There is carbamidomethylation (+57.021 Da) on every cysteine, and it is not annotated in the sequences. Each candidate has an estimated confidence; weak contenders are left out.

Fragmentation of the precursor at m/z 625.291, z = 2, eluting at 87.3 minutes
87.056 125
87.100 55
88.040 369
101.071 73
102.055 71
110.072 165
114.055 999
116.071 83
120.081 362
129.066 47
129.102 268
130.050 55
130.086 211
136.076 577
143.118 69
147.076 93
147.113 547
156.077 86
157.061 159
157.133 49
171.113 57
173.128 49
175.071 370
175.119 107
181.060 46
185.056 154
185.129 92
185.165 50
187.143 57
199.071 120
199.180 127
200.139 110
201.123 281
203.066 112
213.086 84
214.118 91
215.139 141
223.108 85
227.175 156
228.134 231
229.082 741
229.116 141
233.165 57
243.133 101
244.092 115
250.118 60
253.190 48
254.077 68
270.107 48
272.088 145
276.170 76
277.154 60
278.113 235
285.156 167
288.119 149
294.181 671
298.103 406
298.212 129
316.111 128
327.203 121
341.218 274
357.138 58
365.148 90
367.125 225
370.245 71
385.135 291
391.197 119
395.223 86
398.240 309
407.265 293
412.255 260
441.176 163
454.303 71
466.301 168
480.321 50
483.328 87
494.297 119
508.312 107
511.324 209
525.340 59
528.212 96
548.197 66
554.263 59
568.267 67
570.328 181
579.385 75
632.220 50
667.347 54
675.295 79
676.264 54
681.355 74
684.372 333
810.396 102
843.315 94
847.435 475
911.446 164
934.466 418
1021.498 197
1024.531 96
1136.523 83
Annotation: [(147.113, "y1"), (294.181, "y2"), (407.265, "y3"), (570.328, "y4"), (684.372, "y5"), (847.435, "y6"), (934.466, "y7"), (1021.498, "y8"), (1136.523, "y9"), (114.055, "b1"), (229.082, "b2"), (316.111, "b3"), (843.315, "b7"), (129.102, "y1-H2O"), (130.086, "y1-NH3"), (276.170, "y2-H2O"), (277.154, "y2-NH3"), (667.347, "y5-NH3"), (298.103, "b3-H2O"), (385.135, "b4-H2O"), (548.197, "b5-H2O"), (288.119, "a3"), (147.076, "internal-SS-CO"), (157.061, "internal-SS-H2O"), (175.071, "internal-SS"), (185.056, "internal-DS-H2O"), (203.066, "internal-DS"), (250.118, "internal-YN-CO"), (278.113, "internal-YN"), (365.148, "internal-SYN"), (391.197, "internal-NYL"), (441.176, "internal-YNY"), (528.212, "internal-SYNY"), (554.263, "internal-YNYL"), (87.056, "imm(N)"), (88.040, "imm(D)"), (120.081, "imm(F)"), (136.076, "imm(Y)")]
Leading candidate: (ac)-ADSSYNYLFK
Probability correct: 99%
Chemical formula: C58H80N12O19
Monoisotopic mass: 1248.5663 Da
Cleavages seen: 9 of 9
Source protein: Rab2a (GL50803_0015567, E2RU17)
Protein positions: 2-11
Organism: Giardia intestinalis
Order not fixed by the main ion series: none

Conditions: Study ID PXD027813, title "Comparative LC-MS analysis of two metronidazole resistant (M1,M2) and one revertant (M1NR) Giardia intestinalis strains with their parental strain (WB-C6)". The sample originates from Giardia lamblia ATCC 50803. The protein sample was treated with trypsin for digestion. Precursors were fragmented using HCD; instrument: Q Exactive Plus.